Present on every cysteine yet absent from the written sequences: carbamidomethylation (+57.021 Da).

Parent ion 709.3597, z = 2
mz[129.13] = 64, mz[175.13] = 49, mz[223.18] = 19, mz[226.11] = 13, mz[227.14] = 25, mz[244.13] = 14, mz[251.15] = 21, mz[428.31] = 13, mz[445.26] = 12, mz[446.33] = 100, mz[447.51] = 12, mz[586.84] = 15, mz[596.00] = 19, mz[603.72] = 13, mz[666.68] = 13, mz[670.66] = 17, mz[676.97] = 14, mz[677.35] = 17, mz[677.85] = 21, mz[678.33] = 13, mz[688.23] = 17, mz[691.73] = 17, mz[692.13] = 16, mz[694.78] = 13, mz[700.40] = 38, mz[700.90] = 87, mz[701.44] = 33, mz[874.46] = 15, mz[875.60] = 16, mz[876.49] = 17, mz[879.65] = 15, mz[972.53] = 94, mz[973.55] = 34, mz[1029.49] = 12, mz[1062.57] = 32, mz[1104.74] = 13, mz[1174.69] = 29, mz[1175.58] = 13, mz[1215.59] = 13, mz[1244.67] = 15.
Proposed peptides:
  SRGSGVNAAGDGTIR: 90%
Mods: none | Monoisotopic mass: 1416.7070 Da | Backbone bonds with an ion: 6 of 14 | Source protein: Protein-glutamine gamma-glutamyltransferase K (TGM1, P22735) | Neutral mass: 1416.705 Da | Termini: one end was not made by the enzyme
Fragment matches: 175.13 y(1), 226.11 b(2)-H2O, 227.14 b(2)-NH3, 244.13 b(2), 428.31 y(4)-H2O or b(5)-NH3, 445.26 b(5), 446.33 y(4), 447.51 y(4) iso1, 700.40 precursor-H2O(2+), 874.46 y(9), 972.53 b(11), 973.55 y(10), 1029.49 b(12), 1174.69 y(13), 1175.58 y(13) iso1

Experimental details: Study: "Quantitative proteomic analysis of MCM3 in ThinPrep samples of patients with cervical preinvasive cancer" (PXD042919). The sample originates from Homo sapiens. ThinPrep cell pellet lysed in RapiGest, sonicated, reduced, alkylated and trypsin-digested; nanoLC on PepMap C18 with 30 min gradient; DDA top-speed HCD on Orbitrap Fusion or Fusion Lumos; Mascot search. Conditions of this sample: material: cervical cytology cells (ThinPrep liquid-based sample); method: Orbitrap Fusion, DDA. Peptides were produced with trypsin as the protease. Expect fragment mass errors of up to 0.5 m/z.